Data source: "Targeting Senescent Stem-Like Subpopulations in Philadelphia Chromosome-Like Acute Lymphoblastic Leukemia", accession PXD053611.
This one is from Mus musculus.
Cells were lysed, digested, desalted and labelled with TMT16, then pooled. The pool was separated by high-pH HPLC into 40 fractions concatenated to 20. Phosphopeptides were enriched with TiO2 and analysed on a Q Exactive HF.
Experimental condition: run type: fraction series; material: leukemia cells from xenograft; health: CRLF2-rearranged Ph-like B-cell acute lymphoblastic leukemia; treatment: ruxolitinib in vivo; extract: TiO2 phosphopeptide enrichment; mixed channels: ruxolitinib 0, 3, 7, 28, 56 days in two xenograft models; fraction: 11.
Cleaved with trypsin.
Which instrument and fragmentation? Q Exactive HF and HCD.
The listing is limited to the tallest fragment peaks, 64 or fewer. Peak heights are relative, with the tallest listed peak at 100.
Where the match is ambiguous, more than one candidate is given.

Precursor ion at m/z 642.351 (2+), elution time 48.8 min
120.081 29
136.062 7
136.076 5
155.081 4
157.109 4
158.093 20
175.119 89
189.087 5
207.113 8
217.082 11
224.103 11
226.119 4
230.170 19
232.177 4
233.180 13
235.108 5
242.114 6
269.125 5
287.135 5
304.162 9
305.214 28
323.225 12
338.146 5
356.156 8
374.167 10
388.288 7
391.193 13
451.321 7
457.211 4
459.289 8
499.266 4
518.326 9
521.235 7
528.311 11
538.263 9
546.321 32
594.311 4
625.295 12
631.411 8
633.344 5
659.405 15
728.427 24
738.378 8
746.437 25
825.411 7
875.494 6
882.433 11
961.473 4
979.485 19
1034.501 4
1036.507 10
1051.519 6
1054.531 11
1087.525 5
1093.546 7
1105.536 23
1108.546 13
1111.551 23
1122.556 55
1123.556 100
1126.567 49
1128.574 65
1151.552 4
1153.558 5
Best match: [+304.2071]-PGSLSFSER
P(correct): 0.99
Other candidates: none found
Elemental formula: C50[13C]7H91N13[15N]2O18; Intensity explained: 42%; Cleavages seen: 8 of 8; Residues whose order the peaks leave open: none
Peak assignments: 120.08 (imm. F), 157.11 (y1-H2O), 158.09 (y1-NH3), 175.12 (y1), 287.14 (y2-NH3), 304.16 (y2), 305.21 (tag ion), 374.17 (y3-NH3), 391.19 (y3), 459.29 (b2), 518.33 (a3), 521.24 (y4-NH3), 528.31 (b3-H2O), 538.26 (y4), 546.32 (b3), 625.30 (y5), 631.41 (a4), 633.34 (p-H2O 2+), 659.41 (b4), 728.43 (b5-H2O), 738.38 (y6), 746.44 (b5), 825.41 (y7), 875.49 (b6-H2O), 882.43 (y8)